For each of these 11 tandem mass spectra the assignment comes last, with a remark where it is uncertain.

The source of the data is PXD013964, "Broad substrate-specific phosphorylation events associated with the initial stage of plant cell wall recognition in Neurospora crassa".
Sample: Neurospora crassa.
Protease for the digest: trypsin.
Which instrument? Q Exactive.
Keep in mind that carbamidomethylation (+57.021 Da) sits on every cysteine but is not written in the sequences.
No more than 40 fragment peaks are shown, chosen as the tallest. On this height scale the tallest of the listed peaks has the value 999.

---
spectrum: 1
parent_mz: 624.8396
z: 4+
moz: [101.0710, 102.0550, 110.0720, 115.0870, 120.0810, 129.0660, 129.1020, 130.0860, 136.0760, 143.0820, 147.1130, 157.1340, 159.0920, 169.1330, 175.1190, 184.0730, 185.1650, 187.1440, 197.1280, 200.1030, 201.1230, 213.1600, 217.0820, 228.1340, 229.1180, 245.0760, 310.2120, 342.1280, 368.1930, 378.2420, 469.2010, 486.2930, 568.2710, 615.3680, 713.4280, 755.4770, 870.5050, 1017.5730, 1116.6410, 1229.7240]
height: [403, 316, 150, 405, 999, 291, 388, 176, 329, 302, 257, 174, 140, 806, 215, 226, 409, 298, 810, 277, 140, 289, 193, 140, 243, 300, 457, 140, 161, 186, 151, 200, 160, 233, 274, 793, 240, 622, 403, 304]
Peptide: AAGAESVQIDEPVLVFDLRPE[Methyl]VK - less likely
Fragment assignments: imm Q (101.0710), imm E (102.0550), a2 (115.0870), imm F (120.0810), int(AG) (129.0660), y1-H2O (129.1020), y1-NH3 (130.0860), b2 (143.0820), y1 (147.1130), int(PV-CO) (169.1330), int(VL-CO) (185.1650), int(PV) (197.1280), b3 (200.1030), int(ID-CO) (201.1230), int(VL) (213.1600), int(ES) (217.0820), int(VQ) (228.1340), int(ID) (229.1180), int(DE) (245.0760), int(PVL) (310.2120), int(DEP) (342.1280), y6²⁺ (378.2420), b6-H2O (469.2010), y4 (486.2930), b7-H2O (568.2710), y10²⁺ (615.3680), y12²⁺ (713.4280), y6 (755.4770), y7 (870.5050), y8 (1017.5730), y9 (1116.6410), y10 (1229.7240)

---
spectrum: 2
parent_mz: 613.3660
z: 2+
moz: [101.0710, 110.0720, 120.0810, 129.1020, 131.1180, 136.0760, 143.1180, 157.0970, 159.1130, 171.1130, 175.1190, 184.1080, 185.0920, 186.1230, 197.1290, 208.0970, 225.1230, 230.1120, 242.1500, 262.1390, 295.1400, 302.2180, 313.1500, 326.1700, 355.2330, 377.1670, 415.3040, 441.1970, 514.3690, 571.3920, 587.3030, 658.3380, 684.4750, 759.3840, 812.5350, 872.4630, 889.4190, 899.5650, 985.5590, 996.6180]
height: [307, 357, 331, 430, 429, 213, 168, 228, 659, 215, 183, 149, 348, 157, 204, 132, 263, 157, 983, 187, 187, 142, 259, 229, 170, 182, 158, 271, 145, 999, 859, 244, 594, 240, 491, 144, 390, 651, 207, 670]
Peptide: GATPSQIGVILR[Methyl] - about even
Fragment assignments: a2 (101.0710), b3 (230.1120), int(PSQ-H2O) (295.1400), y2 (302.2180), int(PSQ) (313.1500), y3 (415.3040), y4 (514.3690), y5 (571.3920), y6 (684.4750), y7 (812.5350), y8 (899.5650), y9 (996.6180)

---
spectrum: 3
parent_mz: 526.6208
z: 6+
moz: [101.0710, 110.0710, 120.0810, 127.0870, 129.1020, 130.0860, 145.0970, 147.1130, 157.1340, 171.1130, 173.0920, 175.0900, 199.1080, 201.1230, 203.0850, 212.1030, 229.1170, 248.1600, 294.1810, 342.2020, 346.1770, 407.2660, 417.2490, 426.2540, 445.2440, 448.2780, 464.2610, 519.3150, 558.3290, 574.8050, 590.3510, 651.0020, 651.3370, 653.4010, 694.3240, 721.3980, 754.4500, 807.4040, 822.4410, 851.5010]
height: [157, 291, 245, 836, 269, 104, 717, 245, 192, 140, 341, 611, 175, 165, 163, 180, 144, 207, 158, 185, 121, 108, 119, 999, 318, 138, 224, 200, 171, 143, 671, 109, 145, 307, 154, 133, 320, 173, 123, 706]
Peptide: TAPNKFEALAAHDALVHAHGALNTLAASLTK via the M+1 peak - about even
Fragment assignments: imm H (110.0710), imm F (120.0810), y1-H2O (129.1020), y1-NH3 (130.0860), a2 (145.0970), y1 (147.1130), b2 (173.0920), y2 (248.1600), y4 (448.2780), y5 (519.3150), y6 (590.3510)

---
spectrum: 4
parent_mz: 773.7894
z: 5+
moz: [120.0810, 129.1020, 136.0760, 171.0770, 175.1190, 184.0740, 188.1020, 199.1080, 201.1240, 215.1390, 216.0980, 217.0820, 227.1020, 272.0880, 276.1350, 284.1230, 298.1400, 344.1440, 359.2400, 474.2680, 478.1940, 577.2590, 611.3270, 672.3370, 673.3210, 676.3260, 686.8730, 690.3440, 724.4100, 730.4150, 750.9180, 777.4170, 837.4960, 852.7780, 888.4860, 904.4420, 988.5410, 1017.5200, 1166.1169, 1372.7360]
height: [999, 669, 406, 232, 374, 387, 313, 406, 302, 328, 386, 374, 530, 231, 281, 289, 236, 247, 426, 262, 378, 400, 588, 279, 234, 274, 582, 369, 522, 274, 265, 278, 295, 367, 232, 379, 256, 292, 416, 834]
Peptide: NTFDVIITDSSDPEGPAESLFQKPYFQLLHDALR via the M+1 peak - highly likely
Mods: none; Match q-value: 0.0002; Protein: Spermidine synthase (spe-3, Q9Y8H7); Species: Neurospora crassa; Order not fixed by the main ion series: N1-T2, F3-D4, I7-D12, P13-E14, G15-E18, S19-L20, F21-Q22, P24-Q27, A32-L33
Fragment assignments: imm F (120.0810), imm Y (136.0760), y1 (175.1190), a2 (188.1020), int(PE-CO) (199.1080), int(SL) (201.1240), int(IT) (215.1390), b2 (216.0980), int(TD) (217.0820), int(PE) (227.1020), int(FQ) (276.1350), int(PEG) (284.1230), int(PAE) (298.1400), y3 (359.2400), y4 (474.2680), b4 (478.1940), b5 (577.2590), y5 (611.3270), b6-H2O (672.3370), b6-NH3 (673.3210), y11²⁺ (686.8730), b6 (690.3440), y6 (724.4100), y12²⁺ (750.9180), y20³⁺ (777.4170), y7 (837.4960), y22³⁺ (852.7780), y14²⁺ (888.4860), y16²⁺ (988.5410), y11 (1372.7360)

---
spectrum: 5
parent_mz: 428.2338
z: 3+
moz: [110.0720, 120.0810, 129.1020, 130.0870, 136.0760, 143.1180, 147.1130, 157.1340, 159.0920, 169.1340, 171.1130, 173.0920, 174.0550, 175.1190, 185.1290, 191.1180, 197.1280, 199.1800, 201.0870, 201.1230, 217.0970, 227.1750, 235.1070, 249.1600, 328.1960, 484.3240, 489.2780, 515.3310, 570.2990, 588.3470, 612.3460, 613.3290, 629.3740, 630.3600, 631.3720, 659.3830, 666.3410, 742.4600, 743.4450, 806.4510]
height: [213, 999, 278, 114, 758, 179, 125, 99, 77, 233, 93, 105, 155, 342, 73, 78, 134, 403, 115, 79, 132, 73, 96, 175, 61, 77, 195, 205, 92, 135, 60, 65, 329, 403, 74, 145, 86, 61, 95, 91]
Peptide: unassigned

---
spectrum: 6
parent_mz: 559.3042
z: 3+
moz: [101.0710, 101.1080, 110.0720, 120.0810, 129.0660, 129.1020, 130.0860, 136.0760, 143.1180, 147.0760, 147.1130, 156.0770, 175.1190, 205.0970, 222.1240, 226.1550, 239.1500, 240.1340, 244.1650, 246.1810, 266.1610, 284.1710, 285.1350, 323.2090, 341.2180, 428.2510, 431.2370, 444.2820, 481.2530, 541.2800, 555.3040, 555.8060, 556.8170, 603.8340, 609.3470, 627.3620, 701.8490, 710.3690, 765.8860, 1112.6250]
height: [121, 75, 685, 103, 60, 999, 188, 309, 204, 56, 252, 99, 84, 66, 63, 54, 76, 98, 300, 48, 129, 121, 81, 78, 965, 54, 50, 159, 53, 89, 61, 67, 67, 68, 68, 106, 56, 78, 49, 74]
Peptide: KQSGYGGQTK[Methyl]PVFHK - less likely
Fragment assignments: imm Q (101.0710), a1 (101.1080), imm H (110.0720), b2-H2O²⁺ (120.0810), y1-H2O (129.1020), y1-NH3 (130.0860), imm Y (136.0760), y1 (147.1130), b2-H2O (239.1500), b2-NH3 (240.1340), y2-H2O (266.1610), y2 (284.1710), int(TK[Methyl]P-H2O) (323.2090), int(TK[Methyl]P) (341.2180), y3 (431.2370), int(PVFH) (481.2530), y10²⁺ (556.8170), y5 (627.3620), y13-NH3²⁺ (701.8490), y13²⁺ (710.3690), y14-NH3²⁺ (765.8860), y10 (1112.6250)

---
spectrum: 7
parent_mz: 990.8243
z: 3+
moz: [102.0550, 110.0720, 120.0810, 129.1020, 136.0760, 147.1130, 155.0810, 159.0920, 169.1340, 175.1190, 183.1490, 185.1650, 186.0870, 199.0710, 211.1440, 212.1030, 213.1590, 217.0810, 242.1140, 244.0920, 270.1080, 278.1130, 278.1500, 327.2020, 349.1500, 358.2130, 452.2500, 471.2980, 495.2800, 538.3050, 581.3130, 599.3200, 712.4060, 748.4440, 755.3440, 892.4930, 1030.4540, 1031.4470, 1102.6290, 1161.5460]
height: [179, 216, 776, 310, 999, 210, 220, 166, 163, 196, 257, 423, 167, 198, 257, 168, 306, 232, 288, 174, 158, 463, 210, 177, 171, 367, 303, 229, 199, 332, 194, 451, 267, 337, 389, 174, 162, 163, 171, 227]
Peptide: VLNEDNFESLYNAAASEIPGSPIFIMK via the M+1 peak - highly likely
Mods: none; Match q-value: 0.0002; Protein: Acetyl-CoA carboxylase (NCU08535, Q7SBL5); Species: Neurospora crassa; Order not fixed by the main ion series: V1-L2, E4-L10, Y11-E17, G20-S21, P22-I23, F24-I25
Fragment assignments: imm E (102.0550), imm F (120.0810), y1-H2O (129.1020), imm Y (136.0760), y1 (147.1130), int(PG) (155.0810), int(IP-CO) (183.1490), a2 (185.1650), int(NA) (186.0870), int(ES-H2O) (199.0710), int(IP) (211.1440), b2 (213.1590), int(ES) (217.0810), int(PGS) (242.1140), int(NE) (244.0920), int(YN) (278.1130), y2 (278.1500), b3 (327.2020), int(YNA) (349.1500), int(PIF) (358.2130), int(PGSPI) (452.2500), int(PIFI) (471.2980), y9²⁺ (495.2800), y4 (538.3050), int(PGSPIF) (599.3200), y6 (748.4440), y8 (892.4930), b9-H2O (1030.4540), y10 (1102.6290), b10 (1161.5460)

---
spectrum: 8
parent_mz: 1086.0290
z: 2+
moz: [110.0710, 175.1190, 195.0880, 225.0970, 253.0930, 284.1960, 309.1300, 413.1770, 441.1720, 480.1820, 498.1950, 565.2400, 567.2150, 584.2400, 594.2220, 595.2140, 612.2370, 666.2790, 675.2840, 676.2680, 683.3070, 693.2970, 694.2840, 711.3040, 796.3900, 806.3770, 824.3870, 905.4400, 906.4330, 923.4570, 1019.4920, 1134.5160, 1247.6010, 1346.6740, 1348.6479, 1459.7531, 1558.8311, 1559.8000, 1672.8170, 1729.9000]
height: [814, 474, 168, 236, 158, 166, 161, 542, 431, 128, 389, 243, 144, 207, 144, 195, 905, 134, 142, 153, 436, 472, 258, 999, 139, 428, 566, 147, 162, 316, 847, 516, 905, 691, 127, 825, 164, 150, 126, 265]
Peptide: STDHGNVLVLDNVIQCTER via the M+1 peak - almost certain
Mods: only the fixed ones; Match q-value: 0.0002; Protein: Spermidine synthase (spe-3, Q9Y8H7); Species: Neurospora crassa; Order not fixed by the main ion series: S1-H4, C16-E18
Fragment assignments: imm H (110.0710), y1 (175.1190), int(HG) (195.0880), int(DH-CO) (225.0970), int(DH) (253.0930), int(HGN) (309.1300), a4 (413.1770), b4 (441.1720), b5-H2O (480.1820), b5 (498.1950), y4 (565.2400), a6 (584.2400), b6-H2O (594.2220), b6-NH3 (595.2140), b6 (612.2370), y5-H2O (675.2840), y5-NH3 (676.2680), a7 (683.3070), y5 (693.2970), b7-NH3 (694.2840), b7 (711.3040), a8 (796.3900), y6 (806.3770), b8 (824.3870), y7 (905.4400), b9-NH3 (906.4330), b9 (923.4570), y8 (1019.4920), y9 (1134.5160), y10 (1247.6010), y11 (1346.6740), y12 (1459.7531), y13 (1558.8311), y15 (1729.9000)

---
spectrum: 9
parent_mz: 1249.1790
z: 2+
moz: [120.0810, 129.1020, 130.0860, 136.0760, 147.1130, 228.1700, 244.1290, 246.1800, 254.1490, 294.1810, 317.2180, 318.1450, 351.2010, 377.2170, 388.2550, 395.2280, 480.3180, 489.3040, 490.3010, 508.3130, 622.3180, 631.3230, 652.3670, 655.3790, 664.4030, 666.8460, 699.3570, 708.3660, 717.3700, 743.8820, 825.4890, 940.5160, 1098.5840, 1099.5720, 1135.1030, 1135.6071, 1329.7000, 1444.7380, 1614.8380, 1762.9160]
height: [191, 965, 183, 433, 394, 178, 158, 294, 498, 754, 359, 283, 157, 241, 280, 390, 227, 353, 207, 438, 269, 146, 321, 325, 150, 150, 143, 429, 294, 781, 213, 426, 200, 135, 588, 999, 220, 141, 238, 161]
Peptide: VKPPVTLFGLDGTYATALYTAAVK via the M+1 peak - highly likely
Mods: none; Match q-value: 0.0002; Protein: ATP synthase subunit 5, mitochondrial (atp-5, Q9P602); Species: Neurospora crassa; Order not fixed by the main ion series: V1-K2, P3-F8, G9-L10, G12-L18
Fragment assignments: imm F (120.0810), y1-H2O (129.1020), y1-NH3 (130.0860), imm Y (136.0760), y1 (147.1130), b2 (228.1700), int(ATA) (244.1290), y2 (246.1800), int(PPV) (294.1810), y3 (317.2180), y4 (388.2550), int(PPVT) (395.2280), y5 (489.3040), int(PPVTL) (508.3130), y6 (652.3670), int(PPVTLF) (655.3790), y22²⁺ (1135.1030), y22²⁺ isotope (1135.6071), y13 (1329.7000), y14 (1444.7380), y16 (1614.8380)

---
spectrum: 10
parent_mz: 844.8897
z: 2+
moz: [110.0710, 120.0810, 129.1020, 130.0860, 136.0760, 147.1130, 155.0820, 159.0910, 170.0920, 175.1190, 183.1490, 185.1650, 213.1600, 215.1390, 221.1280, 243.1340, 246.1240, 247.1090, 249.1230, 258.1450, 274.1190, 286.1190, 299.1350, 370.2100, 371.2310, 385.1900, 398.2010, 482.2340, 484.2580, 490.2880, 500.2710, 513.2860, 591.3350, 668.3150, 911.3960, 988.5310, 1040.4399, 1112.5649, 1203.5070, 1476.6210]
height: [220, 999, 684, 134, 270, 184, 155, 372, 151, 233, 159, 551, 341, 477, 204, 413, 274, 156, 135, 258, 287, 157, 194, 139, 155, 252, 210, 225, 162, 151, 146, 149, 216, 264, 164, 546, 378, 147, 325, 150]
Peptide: no reliable match

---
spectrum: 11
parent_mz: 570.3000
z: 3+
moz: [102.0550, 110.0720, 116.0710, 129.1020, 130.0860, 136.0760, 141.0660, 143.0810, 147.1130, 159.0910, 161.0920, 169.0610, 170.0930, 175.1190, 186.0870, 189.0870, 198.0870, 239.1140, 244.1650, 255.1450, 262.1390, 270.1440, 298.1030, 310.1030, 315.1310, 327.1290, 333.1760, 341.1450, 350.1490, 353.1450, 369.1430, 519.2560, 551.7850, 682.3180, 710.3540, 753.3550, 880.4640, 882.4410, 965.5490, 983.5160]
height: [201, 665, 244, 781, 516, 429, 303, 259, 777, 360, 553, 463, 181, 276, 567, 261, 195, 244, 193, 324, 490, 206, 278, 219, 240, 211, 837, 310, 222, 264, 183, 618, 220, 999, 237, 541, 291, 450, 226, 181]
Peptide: TSSSLIHTPHTLASEK - about even
Fragment assignments: imm E (102.0550), imm H (110.0720), y1-H2O (129.1020), y1-NH3 (130.0860), y1 (147.1130), a2 (161.0920), b2 (189.0870), y10-H2O²⁺ (551.7850), y9 (983.5160)